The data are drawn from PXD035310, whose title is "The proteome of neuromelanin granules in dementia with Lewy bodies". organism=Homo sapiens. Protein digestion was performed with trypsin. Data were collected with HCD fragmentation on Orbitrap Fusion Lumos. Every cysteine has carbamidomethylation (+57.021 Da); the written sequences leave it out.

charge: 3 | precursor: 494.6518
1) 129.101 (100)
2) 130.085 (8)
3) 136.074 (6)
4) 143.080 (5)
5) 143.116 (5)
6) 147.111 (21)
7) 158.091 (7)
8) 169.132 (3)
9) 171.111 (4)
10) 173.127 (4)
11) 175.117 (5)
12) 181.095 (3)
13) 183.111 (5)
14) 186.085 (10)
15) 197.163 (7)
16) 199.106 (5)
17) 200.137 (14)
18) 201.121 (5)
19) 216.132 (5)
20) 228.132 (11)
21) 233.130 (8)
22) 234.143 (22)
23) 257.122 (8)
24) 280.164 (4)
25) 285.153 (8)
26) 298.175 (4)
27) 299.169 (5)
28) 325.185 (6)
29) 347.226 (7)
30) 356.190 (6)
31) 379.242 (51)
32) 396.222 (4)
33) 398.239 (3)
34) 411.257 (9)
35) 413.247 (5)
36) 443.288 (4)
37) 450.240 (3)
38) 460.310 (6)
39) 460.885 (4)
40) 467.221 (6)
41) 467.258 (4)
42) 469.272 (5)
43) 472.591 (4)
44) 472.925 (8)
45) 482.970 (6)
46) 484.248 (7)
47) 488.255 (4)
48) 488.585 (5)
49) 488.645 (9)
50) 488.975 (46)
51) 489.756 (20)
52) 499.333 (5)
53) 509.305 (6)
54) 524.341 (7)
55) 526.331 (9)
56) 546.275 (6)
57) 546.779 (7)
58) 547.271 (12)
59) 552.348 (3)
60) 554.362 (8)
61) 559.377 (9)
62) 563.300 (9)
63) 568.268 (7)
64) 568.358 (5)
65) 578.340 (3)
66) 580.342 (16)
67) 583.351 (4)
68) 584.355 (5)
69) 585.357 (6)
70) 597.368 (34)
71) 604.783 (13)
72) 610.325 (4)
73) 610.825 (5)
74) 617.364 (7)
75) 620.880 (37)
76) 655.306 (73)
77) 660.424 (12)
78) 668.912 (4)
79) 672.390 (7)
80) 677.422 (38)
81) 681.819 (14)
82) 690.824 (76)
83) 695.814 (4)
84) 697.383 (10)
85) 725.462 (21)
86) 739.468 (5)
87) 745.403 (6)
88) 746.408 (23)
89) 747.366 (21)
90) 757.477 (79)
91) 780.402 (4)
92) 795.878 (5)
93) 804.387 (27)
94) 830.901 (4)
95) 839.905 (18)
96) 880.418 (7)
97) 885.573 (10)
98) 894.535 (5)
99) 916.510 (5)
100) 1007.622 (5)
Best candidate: KLGNLAKPTVIISK
Match confidence: secure, 99%
Not ruled out: none found
Modifications: none; Calculated mass: 1480.9341 Da; Precursor error: -0.4 ppm; Explained intensity: 50%; Cleavages seen: 12 of 13; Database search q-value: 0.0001; Protein: Myelin P2 protein (PMP2, P02689); Position in protein: 32-45; Stretches of unproven order: G3-N4
Peaks accounted for: y1-H2O 129.101 | y1-NH3 130.085 | y1 147.111 | y2-H2O 216.132 | y2 234.143 | internal PTV-H2O 280.164 | internal LGN 285.153 | internal PTV 298.175 | y3 347.226 | internal GNLA 356.190 | y7²⁺ 379.242 | b4-NH3 396.222 | internal LGNL 398.239 | internal PTVI 411.257 | b4 413.247 | y8²⁺ 443.288 | y4 460.310 | precursor-H2O³⁺ 488.645 | precursor-NH3³⁺ 488.975 | b5-NH3 509.305 | internal PTVII 524.341 | b5 526.331 | y5 559.377 | b11²⁺ 568.358 | b6-NH3 580.342 | b6 597.368 | y12²⁺ 620.880 | y6 660.424 | y13-NH3²⁺ 668.912 | y13²⁺ 677.422 | b7 725.462 | y7-H2O 739.468 | y7 757.477 | y8 885.573
Apparently also in the isolation window: INAANIATDDERDKFAGR (4+, m/z 495.00): y1 175.117 | b2 228.132 | b3 299.169 | y4 450.240 | b5 484.248 | y5 578.340